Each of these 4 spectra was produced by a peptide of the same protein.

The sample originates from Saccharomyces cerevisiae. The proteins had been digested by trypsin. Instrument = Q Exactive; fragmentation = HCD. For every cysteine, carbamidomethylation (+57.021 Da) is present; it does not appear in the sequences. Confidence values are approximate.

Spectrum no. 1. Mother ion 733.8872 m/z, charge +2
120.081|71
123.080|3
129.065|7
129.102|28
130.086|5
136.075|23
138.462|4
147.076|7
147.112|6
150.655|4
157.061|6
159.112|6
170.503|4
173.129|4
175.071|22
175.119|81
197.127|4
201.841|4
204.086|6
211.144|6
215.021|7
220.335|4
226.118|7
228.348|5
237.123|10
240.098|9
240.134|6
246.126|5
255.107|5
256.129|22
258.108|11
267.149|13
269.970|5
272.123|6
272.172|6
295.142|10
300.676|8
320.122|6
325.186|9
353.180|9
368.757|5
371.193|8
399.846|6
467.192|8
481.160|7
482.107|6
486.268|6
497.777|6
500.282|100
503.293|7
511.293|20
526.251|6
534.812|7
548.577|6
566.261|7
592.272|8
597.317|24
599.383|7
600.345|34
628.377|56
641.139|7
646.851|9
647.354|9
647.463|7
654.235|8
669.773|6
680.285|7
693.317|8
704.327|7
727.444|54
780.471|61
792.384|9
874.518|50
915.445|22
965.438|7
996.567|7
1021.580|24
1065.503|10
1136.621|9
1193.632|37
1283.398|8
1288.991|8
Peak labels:
175.119,y1
500.282,y4
628.377,y5
727.444,y6
874.518,y7
1021.580,y8
511.293,y8^2+
1193.632,y10
597.317,y10^2+
646.851,y11^2+
175.071,b2
157.061,b2-18
256.129,b3-18
147.076,a2
211.144,int(PL)
267.149,int(FF-28)
272.123,int(VGD)
295.142,int(FF)
320.122,int(GDF)
467.192,int(GDFF)
120.081,imm(F)
647.354,y11^2+ iso1
First choice: SSVGDFFVKPLDR (prob. 99%)

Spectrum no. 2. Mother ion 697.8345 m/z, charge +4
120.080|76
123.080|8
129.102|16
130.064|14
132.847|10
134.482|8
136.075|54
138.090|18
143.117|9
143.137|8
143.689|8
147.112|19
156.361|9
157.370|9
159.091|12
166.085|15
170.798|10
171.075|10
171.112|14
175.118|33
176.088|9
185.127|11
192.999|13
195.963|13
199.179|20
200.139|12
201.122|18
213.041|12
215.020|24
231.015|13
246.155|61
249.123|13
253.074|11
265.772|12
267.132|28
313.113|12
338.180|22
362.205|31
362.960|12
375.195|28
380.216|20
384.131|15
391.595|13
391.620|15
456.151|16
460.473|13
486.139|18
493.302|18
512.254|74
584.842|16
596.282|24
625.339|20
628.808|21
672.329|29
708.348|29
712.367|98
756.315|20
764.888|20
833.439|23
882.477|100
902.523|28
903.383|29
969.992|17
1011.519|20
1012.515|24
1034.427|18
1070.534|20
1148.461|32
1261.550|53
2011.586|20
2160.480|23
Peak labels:
175.118,y1
246.155,y2
375.195,y3
512.254,y4
625.339,y5
712.367,y6
882.477,y8
1011.519,y9
628.808,y12^2+
672.329,y13^2+
384.131,b3
596.282,b5
756.315,b6
903.383,b7
1034.427,b8
1148.461,b10
1261.550,b11
143.117,int(GL-28)
171.112,int(GL)
185.127,int(LA)
201.122,int(LS)
338.180,int(SIH)
120.080,imm(F)
1012.515,y9 iso1
First choice: MDHLVCFMGGLLASGSTEGLSIHEAR (prob. 99%)

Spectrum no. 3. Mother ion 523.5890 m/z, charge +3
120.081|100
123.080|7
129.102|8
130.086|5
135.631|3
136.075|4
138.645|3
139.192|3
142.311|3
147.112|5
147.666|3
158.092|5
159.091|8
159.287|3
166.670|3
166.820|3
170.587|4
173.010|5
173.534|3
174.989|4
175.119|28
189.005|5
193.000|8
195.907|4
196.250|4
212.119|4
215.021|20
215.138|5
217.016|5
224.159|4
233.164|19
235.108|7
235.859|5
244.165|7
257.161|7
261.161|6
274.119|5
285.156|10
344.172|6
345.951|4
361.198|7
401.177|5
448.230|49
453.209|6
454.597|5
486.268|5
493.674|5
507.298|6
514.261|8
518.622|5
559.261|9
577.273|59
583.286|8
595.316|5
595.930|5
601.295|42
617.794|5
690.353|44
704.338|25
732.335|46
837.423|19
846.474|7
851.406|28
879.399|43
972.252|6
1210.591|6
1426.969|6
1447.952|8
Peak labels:
175.119,y1
361.198,y2
448.230,y3
577.273,y4
690.353,y5
837.423,y6
514.261,b4
601.295,b5
732.335,b6
879.399,b7
158.092,y1-17
344.172,y2-17
559.261,y4-18
583.286,b5-18
486.268,a4
704.338,a6
851.406,a7
233.164,int(FL-28)
261.161,int(FL)
274.119,int(SW)
120.081,imm(F)
159.091,imm(W)
First choice: DRIESMFLESWR (prob. 98%)

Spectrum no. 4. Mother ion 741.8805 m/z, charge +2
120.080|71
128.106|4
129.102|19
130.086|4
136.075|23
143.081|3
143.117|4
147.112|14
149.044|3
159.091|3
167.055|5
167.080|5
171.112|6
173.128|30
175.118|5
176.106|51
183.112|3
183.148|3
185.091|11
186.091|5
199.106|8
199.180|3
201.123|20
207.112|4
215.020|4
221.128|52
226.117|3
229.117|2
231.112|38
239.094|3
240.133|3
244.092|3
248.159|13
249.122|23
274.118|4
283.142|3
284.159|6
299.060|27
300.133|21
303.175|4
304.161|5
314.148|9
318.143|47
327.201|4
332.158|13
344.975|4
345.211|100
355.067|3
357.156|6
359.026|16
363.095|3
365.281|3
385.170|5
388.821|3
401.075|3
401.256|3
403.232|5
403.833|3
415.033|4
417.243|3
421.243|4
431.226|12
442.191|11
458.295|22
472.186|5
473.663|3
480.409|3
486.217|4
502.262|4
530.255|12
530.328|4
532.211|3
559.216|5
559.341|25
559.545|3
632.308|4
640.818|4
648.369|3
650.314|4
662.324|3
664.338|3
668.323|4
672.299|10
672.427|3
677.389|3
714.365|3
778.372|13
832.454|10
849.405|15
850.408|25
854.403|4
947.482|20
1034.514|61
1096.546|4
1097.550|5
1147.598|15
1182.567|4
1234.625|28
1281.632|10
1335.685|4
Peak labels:
147.112,y1
248.159,y2
345.211,y3
458.295,y4
559.341,y5
672.427,y6
832.454,y7
947.482,y8
1034.514,y9
1147.598,y10
1234.625,y11
1335.685,y12
249.122,b2
129.102,y1-18
130.086,y1-17
327.201,y3-18
231.112,b2-18
318.143,b3-18
431.226,b4-18
221.128,a2
171.112,int(PT-28)
173.128,int(SL-28)
183.112,int(SL-18)
199.106,int(PT)
201.123,int(SL)
274.118,int(CI)
363.095,int(SDC)
120.080,imm(F)
First choice: FTSLSDCITLPTK (prob. 99%)

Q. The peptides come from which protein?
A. Endoplasmic reticulum mannosyl-oligosaccharide 1,2-alpha-mannosidase (MNS1, P32906).

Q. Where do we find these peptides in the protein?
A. DRIESMFLESWR (40-51), MDHLVCFMGGLLASGSTEGLSIHEAR (335-360), SSVGDFFVKPLDR (416-428), FTSLSDCITLPTK (479-491).

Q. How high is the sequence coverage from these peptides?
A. Covered: 64 of 549 residues = 12%.